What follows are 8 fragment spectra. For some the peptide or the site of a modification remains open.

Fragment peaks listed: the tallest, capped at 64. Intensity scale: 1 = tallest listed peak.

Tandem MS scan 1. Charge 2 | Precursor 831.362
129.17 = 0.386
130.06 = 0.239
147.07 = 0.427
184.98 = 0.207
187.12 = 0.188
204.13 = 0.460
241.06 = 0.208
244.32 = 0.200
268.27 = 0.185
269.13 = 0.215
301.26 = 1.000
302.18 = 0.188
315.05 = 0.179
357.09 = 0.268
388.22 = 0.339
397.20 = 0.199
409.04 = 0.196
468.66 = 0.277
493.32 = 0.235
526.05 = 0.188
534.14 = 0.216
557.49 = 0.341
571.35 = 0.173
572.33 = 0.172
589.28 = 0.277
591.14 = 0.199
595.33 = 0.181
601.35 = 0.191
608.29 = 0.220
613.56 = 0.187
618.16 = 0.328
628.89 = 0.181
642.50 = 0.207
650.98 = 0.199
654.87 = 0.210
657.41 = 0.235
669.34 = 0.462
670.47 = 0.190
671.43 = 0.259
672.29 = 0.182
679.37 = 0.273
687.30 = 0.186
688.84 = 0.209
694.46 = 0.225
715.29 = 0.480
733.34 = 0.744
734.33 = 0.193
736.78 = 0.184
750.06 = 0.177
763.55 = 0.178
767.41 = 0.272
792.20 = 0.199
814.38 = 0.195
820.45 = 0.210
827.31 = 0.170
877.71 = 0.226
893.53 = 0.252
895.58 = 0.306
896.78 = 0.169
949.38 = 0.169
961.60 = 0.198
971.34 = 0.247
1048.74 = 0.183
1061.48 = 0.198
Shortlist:
1. DAVTEGNHS[Phospho]PVSSPGK: fairly confident, 90%
2. DAVT[Phospho]EGNHSPVSSPGK: doubtful, 5%
The peaks do not settle the modification site.
Formula: C65H105N20O29P
Cleavages seen: 7 of 15
Order not fixed by the main ion series: D1-V3, T4-N7, H8-S9, P10-S12
Marked peaks for the leading candidate: 129.17 [y(1)-H2O]; 147.07 [y(1)]; 187.12 [b(2) or y(2)-NH3]; 204.13 [y(2)]; 301.26 [y(3)]; 388.22 [y(4)]; 669.34 [b(7)-H2O]; 670.47 [b(7)-H2O isotope]; 671.43 [y(7)]; 687.30 [b(7)]; 688.84 [y(13)++]

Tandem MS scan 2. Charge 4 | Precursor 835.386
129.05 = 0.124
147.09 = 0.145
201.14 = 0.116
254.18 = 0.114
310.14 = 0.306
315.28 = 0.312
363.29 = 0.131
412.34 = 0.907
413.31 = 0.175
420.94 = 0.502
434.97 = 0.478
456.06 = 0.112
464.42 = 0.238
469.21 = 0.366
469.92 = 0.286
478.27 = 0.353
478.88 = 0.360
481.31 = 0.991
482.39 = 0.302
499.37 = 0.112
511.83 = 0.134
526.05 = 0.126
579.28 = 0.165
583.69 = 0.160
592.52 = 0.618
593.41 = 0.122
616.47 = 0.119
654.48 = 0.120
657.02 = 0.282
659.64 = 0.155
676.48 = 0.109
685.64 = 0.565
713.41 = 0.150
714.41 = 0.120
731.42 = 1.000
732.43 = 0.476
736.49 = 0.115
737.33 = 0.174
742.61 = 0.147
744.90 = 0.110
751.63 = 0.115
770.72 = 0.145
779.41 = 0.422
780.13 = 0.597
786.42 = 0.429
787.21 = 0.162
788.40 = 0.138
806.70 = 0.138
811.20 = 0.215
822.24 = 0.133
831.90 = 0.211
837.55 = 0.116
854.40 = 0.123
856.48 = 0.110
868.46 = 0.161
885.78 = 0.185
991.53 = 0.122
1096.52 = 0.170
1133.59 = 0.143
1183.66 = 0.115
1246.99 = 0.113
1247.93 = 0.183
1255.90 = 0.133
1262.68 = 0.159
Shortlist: unassigned

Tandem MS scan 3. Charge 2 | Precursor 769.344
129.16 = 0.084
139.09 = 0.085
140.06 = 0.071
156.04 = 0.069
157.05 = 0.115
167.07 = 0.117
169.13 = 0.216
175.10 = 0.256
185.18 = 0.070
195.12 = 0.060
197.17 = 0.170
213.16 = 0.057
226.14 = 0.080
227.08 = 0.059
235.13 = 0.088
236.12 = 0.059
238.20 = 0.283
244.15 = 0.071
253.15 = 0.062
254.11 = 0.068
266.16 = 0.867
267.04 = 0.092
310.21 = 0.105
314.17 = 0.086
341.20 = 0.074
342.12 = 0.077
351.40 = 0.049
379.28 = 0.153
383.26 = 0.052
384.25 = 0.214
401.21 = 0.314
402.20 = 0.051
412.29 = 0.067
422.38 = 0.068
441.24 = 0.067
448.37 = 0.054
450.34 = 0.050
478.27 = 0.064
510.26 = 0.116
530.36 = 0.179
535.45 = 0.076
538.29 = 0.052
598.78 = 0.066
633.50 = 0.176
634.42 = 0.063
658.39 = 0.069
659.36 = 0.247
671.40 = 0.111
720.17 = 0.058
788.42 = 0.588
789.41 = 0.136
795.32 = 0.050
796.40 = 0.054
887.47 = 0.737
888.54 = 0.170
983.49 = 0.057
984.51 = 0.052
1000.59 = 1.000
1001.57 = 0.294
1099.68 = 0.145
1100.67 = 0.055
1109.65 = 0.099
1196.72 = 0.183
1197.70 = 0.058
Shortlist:
1. SSS[Phospho]PVLVEEEPER: tentative, 60%
2. SS[Phospho]SPVLVEEEPER: doubtful, 20%
3. S[Phospho]SSPVLVEEEPER: doubtful, 15%
The peaks do not settle the modification site.
Marked peaks for the leading candidate: 157.05 [b(2)-H2O]; 175.10 [b(2) or y(1)]; 244.15 [b(3)-H3PO4]; 314.17 [a(3)]; 341.20 [b(4)-H3PO4]; 342.12 [b(3)]; 383.26 [y(3)-H2O]; 384.25 [y(3)-NH3]; 401.21 [y(3)]; 402.20 [y(3) isotope]; 510.26 [a(5)]; 530.36 [y(4)]; 538.29 [b(5)]; 598.78 [y(10)++]; 659.36 [y(5)]; 788.42 [y(6)]; 789.41 [y(6) isotope]; 887.47 [y(7)]; 888.54 [y(7) isotope]; 983.49 [y(8)-NH3]; 1000.59 [y(8)]; 1001.57 [y(8) isotope]; 1099.68 [y(9)]; 1100.67 [y(9) isotope]; 1196.72 [y(10)]; 1197.70 [y(10) isotope]

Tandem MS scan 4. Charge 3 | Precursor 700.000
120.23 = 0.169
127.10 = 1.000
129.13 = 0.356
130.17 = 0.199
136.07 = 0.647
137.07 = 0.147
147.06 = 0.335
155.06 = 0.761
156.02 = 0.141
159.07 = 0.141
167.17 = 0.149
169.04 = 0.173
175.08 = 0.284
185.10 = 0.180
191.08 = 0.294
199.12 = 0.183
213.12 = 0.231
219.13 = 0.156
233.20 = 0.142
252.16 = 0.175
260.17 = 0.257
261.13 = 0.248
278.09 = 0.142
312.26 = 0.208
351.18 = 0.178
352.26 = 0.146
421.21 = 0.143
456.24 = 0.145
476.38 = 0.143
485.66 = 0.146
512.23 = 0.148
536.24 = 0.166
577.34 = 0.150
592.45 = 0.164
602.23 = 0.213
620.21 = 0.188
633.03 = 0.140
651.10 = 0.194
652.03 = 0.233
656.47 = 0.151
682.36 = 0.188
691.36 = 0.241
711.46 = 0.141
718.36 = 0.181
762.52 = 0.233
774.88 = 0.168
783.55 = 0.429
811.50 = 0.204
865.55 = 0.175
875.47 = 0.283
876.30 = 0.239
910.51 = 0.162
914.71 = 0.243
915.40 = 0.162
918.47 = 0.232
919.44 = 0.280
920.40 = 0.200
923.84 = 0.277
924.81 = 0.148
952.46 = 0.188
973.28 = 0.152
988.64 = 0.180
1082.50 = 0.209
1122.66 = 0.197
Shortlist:
1. GPPPSS[Phospho]PGDHTLLANSTELK: leaning, 70%
2. GPPPS[Phospho]SPGDHTLLANSTELK: doubtful, 15%
3. GPPPSSPGDHT[Phospho]LLANSTELK: doubtful, 15%
The peaks do not settle the modification site.
Marked peaks for the leading candidate: 127.10 [a(2)]; 129.13 [y(1)-H2O]; 147.06 [y(1)]; 155.06 [b(2)]; 252.16 [b(3)]; 260.17 [y(2)]; 456.24 [b(10)-H3PO4++]; 577.34 [y(5)]; 602.23 [b(7)-H3PO4]; 691.36 [y(6)]; 762.52 [y(7)]; 875.47 [y(8)]; 988.64 [y(9)]

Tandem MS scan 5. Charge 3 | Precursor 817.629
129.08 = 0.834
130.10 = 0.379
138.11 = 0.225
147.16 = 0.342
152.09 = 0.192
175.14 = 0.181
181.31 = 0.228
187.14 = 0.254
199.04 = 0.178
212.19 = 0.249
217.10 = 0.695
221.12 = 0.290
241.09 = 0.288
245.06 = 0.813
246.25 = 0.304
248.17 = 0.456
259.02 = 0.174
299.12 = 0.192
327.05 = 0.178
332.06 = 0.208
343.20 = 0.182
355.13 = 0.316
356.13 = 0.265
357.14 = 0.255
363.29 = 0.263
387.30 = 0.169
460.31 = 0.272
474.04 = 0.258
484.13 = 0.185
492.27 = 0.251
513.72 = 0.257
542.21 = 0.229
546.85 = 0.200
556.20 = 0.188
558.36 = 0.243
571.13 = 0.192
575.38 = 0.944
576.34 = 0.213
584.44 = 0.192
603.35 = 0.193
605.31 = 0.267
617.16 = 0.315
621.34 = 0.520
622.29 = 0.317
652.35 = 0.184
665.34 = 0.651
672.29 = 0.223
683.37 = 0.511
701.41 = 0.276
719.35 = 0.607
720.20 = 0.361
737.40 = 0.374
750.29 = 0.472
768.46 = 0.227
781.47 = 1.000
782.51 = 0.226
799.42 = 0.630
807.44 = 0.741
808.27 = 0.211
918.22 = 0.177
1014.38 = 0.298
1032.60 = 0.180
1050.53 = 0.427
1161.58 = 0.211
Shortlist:
1. DESEDT[Phospho]KEEEEGGEGEEEDTK: fairly confident, 85%
2. DES[Phospho]EDTKEEEEGGEGEEEDTK: doubtful, 15%
The peaks do not settle the modification site.
Formula: C91H140N23O54P
Cleavages seen: 11 of 20
Order not fixed by the main ion series: D1-E2, E4-E8, G12-E14
Marked peaks for the leading candidate: 129.08 [y(1)-H2O]; 147.16 [y(1)]; 217.10 [a(2)]; 245.06 [b(2)]; 248.17 [y(2)]; 332.06 [b(3)]; 363.29 [y(3)]; 492.27 [y(4)]; 603.35 [y(5)-H2O]; 621.34 [y(5)]; 652.35 [b(11)-H3PO4++]; 701.41 [b(11)++]; 719.35 [y(13)++]; 750.29 [y(6)]; 807.44 [y(7)]; 808.27 [y(7) isotope]; 1014.38 [b(8)]; 1050.53 [y(10)]

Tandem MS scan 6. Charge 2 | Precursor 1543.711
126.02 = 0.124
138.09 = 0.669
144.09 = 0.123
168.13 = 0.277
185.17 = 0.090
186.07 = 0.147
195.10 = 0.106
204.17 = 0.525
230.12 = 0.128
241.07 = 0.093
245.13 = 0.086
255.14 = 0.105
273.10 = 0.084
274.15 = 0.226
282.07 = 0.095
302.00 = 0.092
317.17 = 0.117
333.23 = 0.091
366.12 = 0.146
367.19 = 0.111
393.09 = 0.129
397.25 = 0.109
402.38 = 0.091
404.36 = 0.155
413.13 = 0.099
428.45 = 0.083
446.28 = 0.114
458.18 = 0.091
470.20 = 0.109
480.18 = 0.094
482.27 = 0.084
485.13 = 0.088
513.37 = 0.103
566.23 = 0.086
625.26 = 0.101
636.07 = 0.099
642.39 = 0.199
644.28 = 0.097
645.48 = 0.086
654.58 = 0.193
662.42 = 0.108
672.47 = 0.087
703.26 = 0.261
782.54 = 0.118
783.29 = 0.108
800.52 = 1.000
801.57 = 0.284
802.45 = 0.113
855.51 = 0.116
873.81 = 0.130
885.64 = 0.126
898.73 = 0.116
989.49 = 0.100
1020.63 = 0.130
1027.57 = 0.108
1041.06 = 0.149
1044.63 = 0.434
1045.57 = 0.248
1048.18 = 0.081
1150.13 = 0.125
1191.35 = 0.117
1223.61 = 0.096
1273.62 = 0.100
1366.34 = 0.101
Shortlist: unidentified

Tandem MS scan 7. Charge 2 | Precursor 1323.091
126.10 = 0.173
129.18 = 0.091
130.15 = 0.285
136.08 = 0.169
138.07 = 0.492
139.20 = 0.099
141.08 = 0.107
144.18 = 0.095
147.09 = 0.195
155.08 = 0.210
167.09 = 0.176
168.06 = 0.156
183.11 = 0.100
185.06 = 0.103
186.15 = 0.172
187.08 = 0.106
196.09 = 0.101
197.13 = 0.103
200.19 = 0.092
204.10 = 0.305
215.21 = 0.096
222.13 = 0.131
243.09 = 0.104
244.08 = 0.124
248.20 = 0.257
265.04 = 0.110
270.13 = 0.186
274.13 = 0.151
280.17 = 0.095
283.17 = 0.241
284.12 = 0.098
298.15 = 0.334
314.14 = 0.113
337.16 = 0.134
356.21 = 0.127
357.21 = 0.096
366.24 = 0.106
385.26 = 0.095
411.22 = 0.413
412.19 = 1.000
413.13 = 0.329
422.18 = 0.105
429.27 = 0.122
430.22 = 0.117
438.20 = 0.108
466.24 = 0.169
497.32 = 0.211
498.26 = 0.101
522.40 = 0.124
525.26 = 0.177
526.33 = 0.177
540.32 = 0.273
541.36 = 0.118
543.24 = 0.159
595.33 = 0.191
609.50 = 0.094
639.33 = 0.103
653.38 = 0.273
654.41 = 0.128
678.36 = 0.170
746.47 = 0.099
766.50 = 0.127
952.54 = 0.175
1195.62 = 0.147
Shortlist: not identified

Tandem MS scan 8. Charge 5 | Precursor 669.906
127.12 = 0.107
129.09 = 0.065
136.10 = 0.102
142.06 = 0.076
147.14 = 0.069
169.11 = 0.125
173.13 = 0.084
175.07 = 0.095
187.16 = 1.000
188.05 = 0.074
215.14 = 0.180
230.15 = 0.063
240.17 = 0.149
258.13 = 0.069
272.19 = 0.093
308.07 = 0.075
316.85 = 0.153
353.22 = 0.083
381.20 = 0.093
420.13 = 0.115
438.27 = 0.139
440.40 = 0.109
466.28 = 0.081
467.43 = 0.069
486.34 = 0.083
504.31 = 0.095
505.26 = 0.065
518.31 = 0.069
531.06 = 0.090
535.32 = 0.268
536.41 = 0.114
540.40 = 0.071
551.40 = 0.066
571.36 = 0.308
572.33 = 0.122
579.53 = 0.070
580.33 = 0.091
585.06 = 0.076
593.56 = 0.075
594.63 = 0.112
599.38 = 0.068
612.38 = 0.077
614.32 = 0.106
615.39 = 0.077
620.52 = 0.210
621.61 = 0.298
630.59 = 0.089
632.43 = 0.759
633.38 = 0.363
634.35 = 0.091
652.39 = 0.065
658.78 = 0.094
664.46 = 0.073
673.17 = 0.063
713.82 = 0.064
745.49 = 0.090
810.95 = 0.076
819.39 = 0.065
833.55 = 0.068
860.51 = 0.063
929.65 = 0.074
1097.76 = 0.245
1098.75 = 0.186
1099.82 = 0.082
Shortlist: no peptide assigned

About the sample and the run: Sample source (organism): Mus musculus. For these measurements the instrument was Orbitrap Fusion Lumos. The fragment scans are low resolution (about ±0.5 m/z).